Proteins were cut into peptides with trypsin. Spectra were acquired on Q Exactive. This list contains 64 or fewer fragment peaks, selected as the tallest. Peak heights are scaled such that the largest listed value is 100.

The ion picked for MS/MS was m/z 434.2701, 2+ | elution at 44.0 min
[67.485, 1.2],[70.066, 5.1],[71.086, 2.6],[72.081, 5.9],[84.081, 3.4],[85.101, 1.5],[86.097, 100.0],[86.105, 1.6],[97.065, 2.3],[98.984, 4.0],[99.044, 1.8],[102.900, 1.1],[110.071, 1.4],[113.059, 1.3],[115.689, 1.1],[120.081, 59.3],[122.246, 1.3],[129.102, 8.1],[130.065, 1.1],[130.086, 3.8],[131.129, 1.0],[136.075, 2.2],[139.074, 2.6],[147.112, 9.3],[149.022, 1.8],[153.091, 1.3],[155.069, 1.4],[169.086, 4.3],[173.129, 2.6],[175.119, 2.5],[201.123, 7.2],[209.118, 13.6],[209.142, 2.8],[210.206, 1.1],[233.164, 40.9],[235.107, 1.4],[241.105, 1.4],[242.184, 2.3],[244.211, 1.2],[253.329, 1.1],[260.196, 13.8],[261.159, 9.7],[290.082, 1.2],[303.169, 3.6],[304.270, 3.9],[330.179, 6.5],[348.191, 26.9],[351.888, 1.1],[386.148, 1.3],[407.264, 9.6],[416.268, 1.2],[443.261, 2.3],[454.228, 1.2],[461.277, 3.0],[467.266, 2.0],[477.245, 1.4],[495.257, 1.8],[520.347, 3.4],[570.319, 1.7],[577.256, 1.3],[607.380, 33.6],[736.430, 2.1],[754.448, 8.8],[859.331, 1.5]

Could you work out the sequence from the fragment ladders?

The precursor sits at m/z 434.2701 with charge 2+, so the neutral mass is 866.526 Da.

y ladder, starting at 19.018 for water plus a proton, read from the C-terminus:
y1 147.112: +128.094 = K
y2 260.196: +113.084 = L/I
y3 407.264: +147.068 = F
y4 520.347: +113.083 = L/I
y5 607.380: +87.033 = S
y6 754.448: +147.068 = F
From the final y ion to the whole peptide (MH+): 113.08 = L/I

b-ion series, N-terminus onward, starting at 1.007 (a proton):
b2 261.159: +260.152 = a mass that would fit F + L/I
b3 348.191: +87.032 = S
b4 461.277: +113.086 = L/I
From the last b ion to the whole peptide (MH+ - H2O): 388.25 = a gap (residues unknown)

The assignment is LFSLFLK, and calculation gives its mass as 866.527 Da. These steps cannot tell L from I.

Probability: 0.98
Fragment matches:
* 147.112 = y_1 +K
* 260.196 = y_2 +L
* 407.264 = y_3 +F
* 520.347 = y_4 +L
* 607.380 = y_5 +S
* 754.448 = y_6 +F
* 261.159 = b_2 +LF
* 348.191 = b_3 +S
* 461.277 = b_4 +L
* 129.102 = y_1-H2O
* 130.086 = y_1-NH3
* 242.184 = y_2-H2O
* 736.430 = y_6-H2O
* 330.179 = b_3-H2O
* 443.261 = b_4-H2O
* 233.164 = a_2
* 173.129 = int(SL-CO)
* 201.123 = int(SL)
* 235.107 = int(FS)
* 495.257 = int(FSLF)
* 84.081 = imm(K-NH3)
* 86.097 = imm(L/I)
* 120.081 = imm(F)